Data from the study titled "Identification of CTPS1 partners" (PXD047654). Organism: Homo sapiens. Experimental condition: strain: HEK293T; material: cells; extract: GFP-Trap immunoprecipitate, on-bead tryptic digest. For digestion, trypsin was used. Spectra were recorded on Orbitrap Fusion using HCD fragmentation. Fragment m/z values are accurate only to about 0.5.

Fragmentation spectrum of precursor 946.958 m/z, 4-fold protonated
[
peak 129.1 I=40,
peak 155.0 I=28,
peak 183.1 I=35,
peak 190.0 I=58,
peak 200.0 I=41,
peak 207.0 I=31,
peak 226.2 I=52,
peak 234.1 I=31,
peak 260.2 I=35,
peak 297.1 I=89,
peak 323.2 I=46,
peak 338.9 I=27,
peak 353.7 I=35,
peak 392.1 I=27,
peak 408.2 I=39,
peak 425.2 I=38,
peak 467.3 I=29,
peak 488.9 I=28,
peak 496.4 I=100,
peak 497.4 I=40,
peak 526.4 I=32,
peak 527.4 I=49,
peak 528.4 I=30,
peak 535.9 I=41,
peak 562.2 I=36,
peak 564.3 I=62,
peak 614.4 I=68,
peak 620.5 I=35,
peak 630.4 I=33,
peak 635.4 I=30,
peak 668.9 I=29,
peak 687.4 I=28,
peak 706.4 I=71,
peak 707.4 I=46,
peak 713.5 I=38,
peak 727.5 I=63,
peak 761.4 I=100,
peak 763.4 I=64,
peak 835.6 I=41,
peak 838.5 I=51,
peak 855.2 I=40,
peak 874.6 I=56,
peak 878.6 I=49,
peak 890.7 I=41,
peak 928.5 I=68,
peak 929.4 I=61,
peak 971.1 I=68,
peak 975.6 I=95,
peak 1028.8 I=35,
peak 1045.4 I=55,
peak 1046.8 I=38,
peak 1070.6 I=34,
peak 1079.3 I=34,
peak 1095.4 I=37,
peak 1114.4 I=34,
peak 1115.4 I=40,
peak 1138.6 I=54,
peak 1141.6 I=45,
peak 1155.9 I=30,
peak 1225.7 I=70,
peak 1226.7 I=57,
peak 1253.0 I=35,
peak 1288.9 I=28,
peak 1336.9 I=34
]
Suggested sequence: AQPGAAPGIYQQSAEASSSQGTAANSQSYTIM(+15.99)SPAVLK with an M+1 precursor
How sure: low, 45%
Lower-ranked matches: AQPGAAPGIYQQSAEASSSQGTAAN(+0.98)SQSYTIM(+15.99)SPAVLK [very low, 25%]; AQPGAAPGIYQQSAEASSSQGTAANSQ(+0.98)SYTIM(+15.99)SPAVLK [very low, 10%]; none of these [very low, 20%]
Interpreted peaks (first sequence): 129.1 is y1-H2O, 200.0 is b2, 260.2 is y2, 297.1 is b3, 425.2 is b5, 496.4 is b6, 497.4 is b6 M+1, 527.4 is y5, 614.4 is y6, 761.4 is y7, 763.4 is b9, 874.6 is y8, 975.6 is y9, 1079.3 is y21++, 1138.6 is y10, 1225.7 is y11, 1226.7 is y11 M+1